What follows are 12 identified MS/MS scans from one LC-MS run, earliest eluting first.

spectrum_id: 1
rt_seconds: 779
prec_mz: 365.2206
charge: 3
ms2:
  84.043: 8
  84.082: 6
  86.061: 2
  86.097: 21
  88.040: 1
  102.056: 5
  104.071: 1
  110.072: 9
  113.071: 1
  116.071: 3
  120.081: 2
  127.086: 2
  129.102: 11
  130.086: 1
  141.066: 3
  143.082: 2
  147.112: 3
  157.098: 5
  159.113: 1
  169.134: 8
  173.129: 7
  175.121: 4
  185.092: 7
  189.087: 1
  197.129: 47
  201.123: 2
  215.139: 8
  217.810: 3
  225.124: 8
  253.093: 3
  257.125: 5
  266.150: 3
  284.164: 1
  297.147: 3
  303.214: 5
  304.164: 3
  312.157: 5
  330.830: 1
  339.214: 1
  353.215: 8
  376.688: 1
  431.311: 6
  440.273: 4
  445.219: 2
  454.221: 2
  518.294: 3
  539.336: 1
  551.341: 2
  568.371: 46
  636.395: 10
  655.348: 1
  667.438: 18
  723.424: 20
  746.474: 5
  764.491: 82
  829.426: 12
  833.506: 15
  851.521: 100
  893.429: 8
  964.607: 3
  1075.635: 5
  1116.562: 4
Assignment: ELSPVHKRK
Chance of being right: 0.99
Could also be: none in contention
Monoisotopic mass: 1092.6404 Da
Cleavages seen: 8 of 8
Protein's organism: Homo sapiens
Ion assignments: y(1) +K at 147.112, y(2) +R at 303.214, y(3) +K at 431.311, y(4) +H at 568.371, y(5) +V at 667.438, y(6) +P at 764.491, y(7) +S at 851.521, y(8) +L at 964.607, y(1)-H2O at 129.102, y(1)-NH3 at 130.086, y(4)-NH3 at 551.341, y(7)-H2O at 833.506, b(2)-H2O at 225.124, b(3)-H2O at 312.157, a(1) at 102.056, a(2) at 215.139, int SP-CO at 157.098, int PV-CO at 169.134, int LS-CO at 173.129, int SP at 185.092, int PV at 197.129, int LS at 201.123, int SPV-H2O at 266.150, int SPV at 284.164, imm. K-NH3 at 84.082, imm. L/I at 86.097, imm. H at 110.072

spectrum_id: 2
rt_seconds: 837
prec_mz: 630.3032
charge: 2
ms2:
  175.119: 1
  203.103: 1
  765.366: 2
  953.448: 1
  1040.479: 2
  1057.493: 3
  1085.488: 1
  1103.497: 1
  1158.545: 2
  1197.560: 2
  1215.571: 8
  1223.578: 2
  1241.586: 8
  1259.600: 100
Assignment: TTSSTSSGGYRR
Chance of being right: 0.90
Could also be: none in contention
Monoisotopic mass: 1258.5902 Da
Cleavages seen: 3 of 11
Protein's organism: Homo sapiens
Ion assignments: y(1) +R at 175.119, y(10) at 1057.493, y(11) +T at 1158.545, b(2) +TT at 203.103, b(11) at 1085.488, y(7)-NH3 at 765.366, y(9)-NH3 at 953.448, y(10)-NH3 at 1040.479, prec at 1259.600

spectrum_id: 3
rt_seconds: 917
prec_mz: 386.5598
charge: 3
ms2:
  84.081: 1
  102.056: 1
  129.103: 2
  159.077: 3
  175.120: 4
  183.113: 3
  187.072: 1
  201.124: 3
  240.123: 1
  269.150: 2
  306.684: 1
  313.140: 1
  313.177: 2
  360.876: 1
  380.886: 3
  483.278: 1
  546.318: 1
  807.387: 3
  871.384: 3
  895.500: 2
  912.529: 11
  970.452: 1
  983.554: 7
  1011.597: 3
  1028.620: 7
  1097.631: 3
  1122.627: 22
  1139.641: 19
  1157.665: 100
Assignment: EVARRWGKR
Chance of being right: 0.90
Could also be: none in contention
Monoisotopic mass: 1156.6578 Da
Cleavages seen: 3 of 8
Ion assignments: y(1) +R at 175.120, y(4) +WGK at 546.318, y(8) at 1028.620, b(5)(2+) at 306.684, b(8) +WGK at 983.554, y(7)-NH3 at 912.529, y(8)-NH3 at 1011.597, b(8)-H2O(2+) at 483.278, a(1) at 102.056, a(2) at 201.124, prec-NH3(3+) at 380.886, prec at 1157.665, imm. K-NH3 at 84.081

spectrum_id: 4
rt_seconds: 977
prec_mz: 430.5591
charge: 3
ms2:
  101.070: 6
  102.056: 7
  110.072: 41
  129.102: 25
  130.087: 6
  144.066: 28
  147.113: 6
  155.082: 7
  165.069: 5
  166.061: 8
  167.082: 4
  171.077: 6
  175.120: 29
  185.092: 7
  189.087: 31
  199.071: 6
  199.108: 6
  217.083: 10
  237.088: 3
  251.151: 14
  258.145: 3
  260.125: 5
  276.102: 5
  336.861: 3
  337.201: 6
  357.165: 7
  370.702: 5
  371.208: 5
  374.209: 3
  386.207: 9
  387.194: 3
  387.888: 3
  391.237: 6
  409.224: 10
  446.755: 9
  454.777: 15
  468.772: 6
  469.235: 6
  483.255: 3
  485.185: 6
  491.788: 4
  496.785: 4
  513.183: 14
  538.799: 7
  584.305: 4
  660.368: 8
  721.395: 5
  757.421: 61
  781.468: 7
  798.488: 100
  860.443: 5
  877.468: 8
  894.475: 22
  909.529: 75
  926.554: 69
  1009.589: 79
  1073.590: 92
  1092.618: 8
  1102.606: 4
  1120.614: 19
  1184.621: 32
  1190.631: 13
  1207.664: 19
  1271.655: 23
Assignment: DTM(+15.99)QPIERKR
Chance of being right: 0.90
Could also be: none in contention
Monoisotopic mass: 1288.6558 Da
Cleavages seen: 3 of 9
Protein's organism: Homo sapiens
Ion assignments: y(1) +R at 175.120, y(7) at 926.554, y(8) +M(+15.99) at 1073.590, b(2) +DT at 217.083, y(6)-NH3 at 781.468, y(6)-NH3(2+) at 391.237, y(7)-NH3 at 909.529, y(7)-H2O(2+) at 454.777, y(8)-CH4SO at 1009.589, b(2)-H2O at 199.071, a(2) at 189.087, int M(+15.99)Q at 276.102, imm. Q at 101.070, imm. E at 102.056

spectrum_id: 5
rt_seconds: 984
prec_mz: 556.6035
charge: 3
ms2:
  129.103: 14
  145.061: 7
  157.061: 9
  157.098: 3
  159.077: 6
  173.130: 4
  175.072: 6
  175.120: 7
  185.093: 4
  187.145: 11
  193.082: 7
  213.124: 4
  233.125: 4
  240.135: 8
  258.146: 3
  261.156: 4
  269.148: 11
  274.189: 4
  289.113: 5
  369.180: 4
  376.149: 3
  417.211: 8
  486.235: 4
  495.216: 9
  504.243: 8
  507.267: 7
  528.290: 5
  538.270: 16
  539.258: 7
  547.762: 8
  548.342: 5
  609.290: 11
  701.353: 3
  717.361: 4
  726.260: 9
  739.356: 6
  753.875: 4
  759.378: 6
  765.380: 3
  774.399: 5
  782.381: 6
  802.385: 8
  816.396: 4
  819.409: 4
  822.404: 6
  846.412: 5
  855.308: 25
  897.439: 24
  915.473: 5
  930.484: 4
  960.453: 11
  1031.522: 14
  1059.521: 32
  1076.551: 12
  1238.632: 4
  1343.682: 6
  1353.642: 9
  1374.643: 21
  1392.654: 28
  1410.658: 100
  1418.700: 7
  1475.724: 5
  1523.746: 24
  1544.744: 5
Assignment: GSIGGRGSSSGGVKSSGGSS
Chance of being right: 0.99
Could also be: none in contention
Monoisotopic mass: 1666.7871 Da
Cleavages seen: 11 of 19
Protein's organism: Homo sapiens
Ion assignments: y(2) +SS at 193.082, y(7) at 609.290, y(9) +GV at 765.380, y(10) +G at 822.404, y(16) at 1353.642, y(17) +G at 1410.658, y(18) +I at 1523.746, b(2) +GS at 145.061, b(3) +I at 258.146, b(6) +GGR at 528.290, b(9) +GSS at 759.378, b(10) +S at 846.412, b(12) +GG at 960.453, b(13) +V at 1059.521, b(17) at 1418.700, b(18) +G at 1475.724, y(2)-H2O at 175.072, y(4)-H2O at 289.113, y(5)-H2O at 376.149, y(17)-H2O at 1392.654, b(3)-H2O at 240.135, b(16)-H2O at 1343.682, b(19)-H2O at 1544.744, a(13) at 1031.522, int GV-CO at 129.103, int GV at 157.098

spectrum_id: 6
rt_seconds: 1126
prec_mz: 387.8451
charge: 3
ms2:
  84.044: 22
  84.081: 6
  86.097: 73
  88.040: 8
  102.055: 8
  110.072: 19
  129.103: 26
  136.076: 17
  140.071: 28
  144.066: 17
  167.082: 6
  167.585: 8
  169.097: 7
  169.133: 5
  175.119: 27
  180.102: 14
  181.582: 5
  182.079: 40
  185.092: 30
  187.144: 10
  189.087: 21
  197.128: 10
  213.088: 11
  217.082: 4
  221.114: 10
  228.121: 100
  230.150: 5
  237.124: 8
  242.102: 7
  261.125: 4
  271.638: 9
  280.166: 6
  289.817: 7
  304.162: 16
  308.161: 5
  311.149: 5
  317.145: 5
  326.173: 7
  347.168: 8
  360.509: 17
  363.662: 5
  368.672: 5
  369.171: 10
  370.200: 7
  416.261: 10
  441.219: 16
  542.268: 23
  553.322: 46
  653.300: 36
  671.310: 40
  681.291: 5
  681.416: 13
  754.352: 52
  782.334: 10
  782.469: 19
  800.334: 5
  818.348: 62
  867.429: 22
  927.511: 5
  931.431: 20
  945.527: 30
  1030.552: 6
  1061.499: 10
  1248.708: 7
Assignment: ETLM(+15.99)ETHER
Chance of being right: 0.99
Could also be: none in contention
Monoisotopic mass: 1160.5132 Da
Cleavages seen: 7 of 8
Protein's organism: Homo sapiens
Ion assignments: y(1) +R at 175.119, y(2) +E at 304.162, y(3) +H at 441.219, y(3)(2+) at 221.114, y(4) +T at 542.268, y(4)(2+) at 271.638, y(5) +E at 671.310, y(6) +M(+15.99) at 818.348, y(7) +L at 931.431, y(7)(3+) at 311.149, y(5)-H2O at 653.300, y(6)-CH4SO at 754.352, y(6)-H2O at 800.334, y(7)-CH4SO at 867.429, b(2)-H2O at 213.088, b(3)-H2O at 326.173, a(1) at 102.055, imm. E-H2O at 84.044, imm. L/I at 86.097, imm. H at 110.072

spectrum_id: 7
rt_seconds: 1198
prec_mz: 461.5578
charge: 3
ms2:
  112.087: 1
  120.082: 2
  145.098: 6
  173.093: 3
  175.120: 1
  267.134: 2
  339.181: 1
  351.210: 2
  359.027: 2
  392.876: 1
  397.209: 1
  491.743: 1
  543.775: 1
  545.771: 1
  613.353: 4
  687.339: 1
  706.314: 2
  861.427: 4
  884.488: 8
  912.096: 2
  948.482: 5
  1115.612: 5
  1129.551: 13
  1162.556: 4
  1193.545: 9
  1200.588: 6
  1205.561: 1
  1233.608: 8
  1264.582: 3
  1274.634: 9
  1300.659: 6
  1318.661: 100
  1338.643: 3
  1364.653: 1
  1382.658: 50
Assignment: TAFDRDRAM(+15.99)QR
Chance of being right: 0.90
Could also be: none in contention
Monoisotopic mass: 1381.6521 Da
Cleavages seen: 4 of 10
Protein's organism: Homo sapiens
Ion assignments: y(1) +R at 175.120, y(5)(2+) at 339.181, y(7) +RD at 948.482, b(2) +TA at 173.093, b(6) at 706.314, y(5)-CH4SO at 613.353, y(7)-CH4SO at 884.488, y(9)-NH3 at 1193.545, y(10)-NH3 at 1264.582, a(2) at 145.098, prec at 1382.658, imm. R-NH3 at 112.087, imm. F at 120.082

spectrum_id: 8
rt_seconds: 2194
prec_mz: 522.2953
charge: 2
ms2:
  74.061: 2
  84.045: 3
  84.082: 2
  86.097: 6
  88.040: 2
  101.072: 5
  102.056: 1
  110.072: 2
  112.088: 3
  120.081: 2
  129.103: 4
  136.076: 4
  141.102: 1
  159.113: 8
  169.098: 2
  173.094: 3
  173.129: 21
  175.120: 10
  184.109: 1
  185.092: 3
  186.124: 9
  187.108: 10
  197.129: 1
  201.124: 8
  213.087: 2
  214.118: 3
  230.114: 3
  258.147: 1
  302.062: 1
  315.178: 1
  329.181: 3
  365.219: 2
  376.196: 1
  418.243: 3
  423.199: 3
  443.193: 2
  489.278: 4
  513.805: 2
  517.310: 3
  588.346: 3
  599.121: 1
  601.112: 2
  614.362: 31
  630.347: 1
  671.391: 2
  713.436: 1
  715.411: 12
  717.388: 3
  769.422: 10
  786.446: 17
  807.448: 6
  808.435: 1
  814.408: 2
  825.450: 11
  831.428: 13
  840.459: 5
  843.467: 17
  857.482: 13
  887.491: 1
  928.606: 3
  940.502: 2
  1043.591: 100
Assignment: TVQTPVTAAR
Chance of being right: 0.99
Could also be: none in contention
Monoisotopic mass: 1042.5771 Da
Cleavages seen: 6 of 9
Protein's organism: Homo sapiens
Ion assignments: y(1) +R at 175.120, y(4) +TAA at 418.243, y(5) +V at 517.310, y(6) +P at 614.362, y(7) +T at 715.411, y(8) +Q at 843.467, b(2) +TV at 201.124, b(3) +Q at 329.181, y(8)-H2O at 825.450, a(1) at 74.061, a(2) at 173.129, prec at 1043.591, imm. Q-NH3 at 84.045, imm. Q at 101.072, imm. R-NH3 at 112.088
Looks chimeric with: NVNEVISNR (2+), giving b(2) at 214.118, y(3) at 376.196, y(4) at 489.278, y(5) at 588.346, y(6) at 717.388, y(7) at 831.428

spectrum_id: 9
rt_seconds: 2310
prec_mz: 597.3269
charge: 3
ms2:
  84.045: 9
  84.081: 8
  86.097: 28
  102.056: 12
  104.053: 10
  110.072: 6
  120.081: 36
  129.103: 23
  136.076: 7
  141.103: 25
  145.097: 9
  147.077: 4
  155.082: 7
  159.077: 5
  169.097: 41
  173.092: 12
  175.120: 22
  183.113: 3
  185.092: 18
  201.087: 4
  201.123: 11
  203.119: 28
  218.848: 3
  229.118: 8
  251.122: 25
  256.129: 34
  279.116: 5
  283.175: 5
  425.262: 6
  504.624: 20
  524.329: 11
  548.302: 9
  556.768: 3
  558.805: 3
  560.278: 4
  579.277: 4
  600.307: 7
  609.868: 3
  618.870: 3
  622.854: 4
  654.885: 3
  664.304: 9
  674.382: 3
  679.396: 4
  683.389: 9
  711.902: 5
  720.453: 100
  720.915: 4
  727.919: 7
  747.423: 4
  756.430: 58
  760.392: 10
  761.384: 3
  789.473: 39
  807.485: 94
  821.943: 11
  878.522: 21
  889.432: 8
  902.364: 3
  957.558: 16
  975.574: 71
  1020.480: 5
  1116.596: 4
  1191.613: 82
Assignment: FMGPLKKDRIAKEEGA
Chance of being right: 0.90
Could also be: none in contention
Monoisotopic mass: 1788.9556 Da
Cleavages seen: 7 of 15
Protein's organism: Homo sapiens
Ion assignments: y(2) +GA at 147.077, y(10) at 1116.596, y(10)(2+) at 558.805, y(11)(2+) +K at 622.854, y(12)(2+) +L at 679.396, y(13)(2+) +P at 727.919, y(14)(2+) +G at 756.430, y(14)(3+) at 504.624, y(15)(2+) +M at 821.943, y(15)(3+) at 548.302, b(2) +FM at 279.116, y(14)-H2O(2+) at 747.423, a(2) at 251.122, imm. E-H2O at 84.045, imm. K-NH3 at 84.081, imm. L/I at 86.097, imm. E at 102.056, imm. M at 104.053, imm. F at 120.081

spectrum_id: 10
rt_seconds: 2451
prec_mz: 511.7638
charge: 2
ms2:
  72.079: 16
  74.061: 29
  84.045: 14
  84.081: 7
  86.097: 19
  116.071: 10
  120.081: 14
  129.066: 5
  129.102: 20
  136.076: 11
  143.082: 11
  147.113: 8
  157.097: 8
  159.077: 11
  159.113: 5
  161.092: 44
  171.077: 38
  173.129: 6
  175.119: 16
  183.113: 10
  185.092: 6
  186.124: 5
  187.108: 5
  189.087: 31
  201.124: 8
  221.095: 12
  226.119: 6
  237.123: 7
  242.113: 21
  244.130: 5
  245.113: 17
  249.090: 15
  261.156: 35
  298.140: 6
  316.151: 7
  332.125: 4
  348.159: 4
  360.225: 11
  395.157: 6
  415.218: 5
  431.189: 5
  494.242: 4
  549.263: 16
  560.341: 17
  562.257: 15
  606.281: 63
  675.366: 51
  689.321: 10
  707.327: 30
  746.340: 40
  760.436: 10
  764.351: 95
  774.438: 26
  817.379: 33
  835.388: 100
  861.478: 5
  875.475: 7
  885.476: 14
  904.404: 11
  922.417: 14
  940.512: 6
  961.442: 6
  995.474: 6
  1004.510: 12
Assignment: M(+15.99)TVDSLVNK
Chance of being right: 0.99
Could also be: none in contention
Monoisotopic mass: 1021.5114 Da
Cleavages seen: 6 of 8
Protein's organism: Homo sapiens
Ion assignments: y(1) +K at 147.113, y(2) +N at 261.156, y(3) +V at 360.225, y(5) +SL at 560.341, y(6) +D at 675.366, y(7) +V at 774.438, b(2) +M(+15.99)T at 249.090, b(3) +V at 348.159, y(1)-H2O at 129.102, y(2)-NH3 at 244.130, b(2)-CH4SO at 185.092, a(2) at 221.095, int TVD-H2O at 298.140, int TVD at 316.151, int VDSL at 415.218, imm. T at 74.061, imm. K-NH3 at 84.081, imm. L/I at 86.097
Looks chimeric with: TSAGTGGMWR (2+), giving y(1) at 175.119, b(2) at 189.087, y(4) at 549.263, y(5) at 606.281, y(6) at 707.327, y(7) at 764.351, y(8) at 835.388, y(9) at 922.417

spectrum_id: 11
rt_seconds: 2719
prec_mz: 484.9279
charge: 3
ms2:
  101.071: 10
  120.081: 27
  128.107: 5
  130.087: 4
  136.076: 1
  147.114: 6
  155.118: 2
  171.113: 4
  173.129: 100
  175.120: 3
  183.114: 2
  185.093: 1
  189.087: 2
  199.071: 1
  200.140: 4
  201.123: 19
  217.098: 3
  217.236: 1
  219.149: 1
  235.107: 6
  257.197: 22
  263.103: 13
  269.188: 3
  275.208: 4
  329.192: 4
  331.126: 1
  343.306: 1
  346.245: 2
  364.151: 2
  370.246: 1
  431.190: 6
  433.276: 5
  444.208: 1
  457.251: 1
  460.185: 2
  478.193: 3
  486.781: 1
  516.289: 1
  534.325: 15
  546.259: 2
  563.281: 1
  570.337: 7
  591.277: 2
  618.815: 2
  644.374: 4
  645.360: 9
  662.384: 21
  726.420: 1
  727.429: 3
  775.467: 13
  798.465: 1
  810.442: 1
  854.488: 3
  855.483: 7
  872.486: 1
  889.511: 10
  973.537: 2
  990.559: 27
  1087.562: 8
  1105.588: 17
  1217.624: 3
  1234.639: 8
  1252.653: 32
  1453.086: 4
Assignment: TVFDTNIQTSAKK
Chance of being right: 0.99
Could also be: none in contention
Monoisotopic mass: 1451.7620 Da
Cleavages seen: 11 of 12
Protein's organism: Homo sapiens
Ion assignments: y(1) +K at 147.114, y(2) +K at 275.208, y(3) +A at 346.245, y(4) +S at 433.276, y(5) +T at 534.325, y(6) +Q at 662.384, y(7) +I at 775.467, y(8) +N at 889.511, y(9) +T at 990.559, y(10) +D at 1105.588, y(11) +F at 1252.653, b(2) +TV at 201.123, y(1)-NH3 at 130.087, y(2)-H2O at 257.197, y(6)-H2O at 644.374, y(6)-NH3 at 645.360, y(8)-NH3 at 872.486, y(9)-NH3 at 973.537, y(9)-H2O(2+) at 486.781, y(11)-H2O at 1234.639, b(2)-H2O at 183.114, b(5)-H2O at 546.259, a(2) at 173.129, int TS at 189.087, int AK at 200.140, int FD-CO at 235.107, int FD at 263.103, int DTN at 331.126, int FDT at 364.151, int DTNI at 444.208, int FDTN at 478.193, imm. Q at 101.071, imm. F at 120.081

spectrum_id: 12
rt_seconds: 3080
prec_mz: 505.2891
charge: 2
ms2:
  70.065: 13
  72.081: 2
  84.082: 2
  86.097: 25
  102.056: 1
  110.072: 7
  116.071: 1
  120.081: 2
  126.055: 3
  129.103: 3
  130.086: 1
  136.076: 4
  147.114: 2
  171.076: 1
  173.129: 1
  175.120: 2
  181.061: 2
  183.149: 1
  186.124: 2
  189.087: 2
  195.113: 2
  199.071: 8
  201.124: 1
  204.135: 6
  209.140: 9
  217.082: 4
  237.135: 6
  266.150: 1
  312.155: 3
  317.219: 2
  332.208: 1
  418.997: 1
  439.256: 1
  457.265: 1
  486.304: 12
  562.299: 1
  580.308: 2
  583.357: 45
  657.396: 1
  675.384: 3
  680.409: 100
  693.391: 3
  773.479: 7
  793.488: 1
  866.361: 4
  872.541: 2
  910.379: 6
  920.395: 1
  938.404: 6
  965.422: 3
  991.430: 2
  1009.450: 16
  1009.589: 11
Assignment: ESLPPPTLR
Chance of being right: 0.98
Could also be: none in contention
Monoisotopic mass: 1008.5604 Da
Cleavages seen: 5 of 8
Protein's organism: Homo sapiens
Ion assignments: y(1) +R at 175.120, y(4) +PTL at 486.304, y(5) +P at 583.357, y(6) +P at 680.409, y(7) +L at 793.488, b(2) +ES at 217.082, b(2)-H2O at 199.071, b(3)-H2O at 312.155, a(1) at 102.056, a(2) at 189.087, int SL-CO at 173.129, int PP at 195.113, int SL at 201.124, imm. P at 70.065, imm. L/I at 86.097
Looks chimeric with: HVIETLIGK (2+), giving y(1) at 147.114, y(2) at 204.135, b(2) at 237.135, y(3) at 317.219, b(5) at 580.308, b(6) at 693.391, y(7) at 773.479, y(8) at 872.541

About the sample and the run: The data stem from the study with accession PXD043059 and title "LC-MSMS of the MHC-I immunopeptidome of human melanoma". The material is from Homo sapiens. The sample: extract: MHC class I immunoprecipitated peptides. Proteolytic digestion was not part of the sample preparation. Run on orbitrap.